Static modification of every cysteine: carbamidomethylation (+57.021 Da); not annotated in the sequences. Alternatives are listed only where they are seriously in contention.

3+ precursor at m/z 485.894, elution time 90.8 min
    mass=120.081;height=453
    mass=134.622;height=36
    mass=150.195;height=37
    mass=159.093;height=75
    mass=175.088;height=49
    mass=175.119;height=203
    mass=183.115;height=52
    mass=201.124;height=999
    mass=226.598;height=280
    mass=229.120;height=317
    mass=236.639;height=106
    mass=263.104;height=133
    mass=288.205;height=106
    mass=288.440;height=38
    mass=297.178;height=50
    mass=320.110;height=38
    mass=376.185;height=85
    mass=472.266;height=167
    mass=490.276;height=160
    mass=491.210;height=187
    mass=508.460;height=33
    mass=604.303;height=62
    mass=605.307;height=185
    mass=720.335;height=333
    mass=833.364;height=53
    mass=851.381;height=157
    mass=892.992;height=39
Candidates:
1. DLFDIMDDW(ox)LR via the M+1 peak, very strong, 99%
Modifications: oxidation on W9 | Theoretical neutral mass: 1453.6548 Da | Protein: Photosystem II D2 protein (psbD, P56761) | Protein positions: 14-24 | Protein's organism: Arabidopsis thaliana | Observed mass: 1454.660 Da (M+1 peak)
Fragment assignments:
    mass=120.081;height=453 imm. F
    mass=134.622;height=36 ?
    mass=150.195;height=37 ?
    mass=159.093;height=75 imm. W
    mass=175.088;height=49 ?
    mass=175.119;height=203 y1
    mass=183.115;height=52 ?
    mass=201.124;height=999 a2
    mass=226.598;height=280 ?
    mass=229.120;height=317 b2
    mass=236.639;height=106 ?
    mass=263.104;height=133 FD internal
    mass=288.205;height=106 y2
    mass=288.440;height=38 ?
    mass=297.178;height=50 ?
    mass=320.110;height=38 ?
    mass=376.185;height=85 b3
    mass=472.266;height=167 y3-H2O
    mass=490.276;height=160 y3
    mass=491.210;height=187 b4
    mass=508.460;height=33 ?
    mass=604.303;height=62 b5
    mass=605.307;height=185 y4
    mass=720.335;height=333 y5
    mass=833.364;height=53 y6-H2O
    mass=851.381;height=157 y6
    mass=892.992;height=39 ?

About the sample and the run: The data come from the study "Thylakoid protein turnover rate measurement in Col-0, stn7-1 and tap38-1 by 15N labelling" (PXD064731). Organism(s): Arabidopsis thaliana. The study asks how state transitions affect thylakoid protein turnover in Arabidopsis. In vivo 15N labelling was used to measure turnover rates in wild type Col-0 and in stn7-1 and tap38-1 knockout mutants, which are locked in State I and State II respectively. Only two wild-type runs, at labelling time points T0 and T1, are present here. Experimental condition: strain: Col-0; genotype: wild type; treatment: 15N metabolic labelling. Protein cleavage by trypsin. Fragmentation was carried out by HCD, with Orbitrap Exploris 240 as the instrument.